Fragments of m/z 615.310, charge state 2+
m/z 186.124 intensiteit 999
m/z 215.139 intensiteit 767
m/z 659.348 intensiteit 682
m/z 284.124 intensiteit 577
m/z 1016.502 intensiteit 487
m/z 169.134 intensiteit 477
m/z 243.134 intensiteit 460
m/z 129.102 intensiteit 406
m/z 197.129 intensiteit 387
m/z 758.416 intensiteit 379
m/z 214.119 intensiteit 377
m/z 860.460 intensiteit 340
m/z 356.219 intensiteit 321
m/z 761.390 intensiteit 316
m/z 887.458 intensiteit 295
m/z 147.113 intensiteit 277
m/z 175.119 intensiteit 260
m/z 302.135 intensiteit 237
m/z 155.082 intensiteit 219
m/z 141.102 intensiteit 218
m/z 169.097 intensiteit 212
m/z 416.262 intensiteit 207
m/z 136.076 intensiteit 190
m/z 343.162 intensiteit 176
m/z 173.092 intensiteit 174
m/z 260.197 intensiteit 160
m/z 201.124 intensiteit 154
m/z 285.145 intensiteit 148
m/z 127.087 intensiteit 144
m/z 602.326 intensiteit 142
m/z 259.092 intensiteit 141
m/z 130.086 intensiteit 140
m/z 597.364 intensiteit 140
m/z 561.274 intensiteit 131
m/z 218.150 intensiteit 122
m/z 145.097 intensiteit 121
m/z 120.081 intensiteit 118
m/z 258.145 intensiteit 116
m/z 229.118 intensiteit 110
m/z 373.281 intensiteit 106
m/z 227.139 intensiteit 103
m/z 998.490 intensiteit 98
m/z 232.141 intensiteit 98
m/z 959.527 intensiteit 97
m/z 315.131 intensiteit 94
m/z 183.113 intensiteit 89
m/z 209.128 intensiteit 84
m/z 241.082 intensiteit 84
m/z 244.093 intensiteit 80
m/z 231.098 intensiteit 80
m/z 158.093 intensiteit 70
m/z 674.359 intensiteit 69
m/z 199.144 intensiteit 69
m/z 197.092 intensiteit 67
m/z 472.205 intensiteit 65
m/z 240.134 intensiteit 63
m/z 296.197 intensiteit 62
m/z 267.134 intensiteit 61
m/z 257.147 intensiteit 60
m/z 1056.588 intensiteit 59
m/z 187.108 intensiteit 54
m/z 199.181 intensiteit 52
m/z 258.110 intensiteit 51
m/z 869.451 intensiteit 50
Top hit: NVEEVGGEALGR
Assignment confidence: 0.99
Other contenders: n/a
Modified residues: none
Chemical formula: C50H84N16O20
Theoretical neutral mass: 1228.6048 Da
Explained intensity: 35%
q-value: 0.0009
Neutral mass: 1228.605 Da
Termini: one end was not made by the enzyme
Residues whose order the peaks leave open: N1-V2, G7-E8, A9-L10
Peaks accounted for: 175.119 y(1) | 232.141 y(2) | 416.262 y(4) | 602.326 y(6) | 659.348 y(7) | 758.416 y(8) | 887.458 y(9) | 1016.502 y(10) | 214.119 b(2) | 343.162 b(3) | 472.205 b(4) | 158.093 y(1)-NH3 | 869.451 y(9)-H2O | 197.092 b(2)-NH3 | 186.124 a(2) | 244.093 internal GGE | 258.110 internal GEA | 315.131 internal GGEA

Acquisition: Digest: trypsin. Setup: Q Exactive, HCD.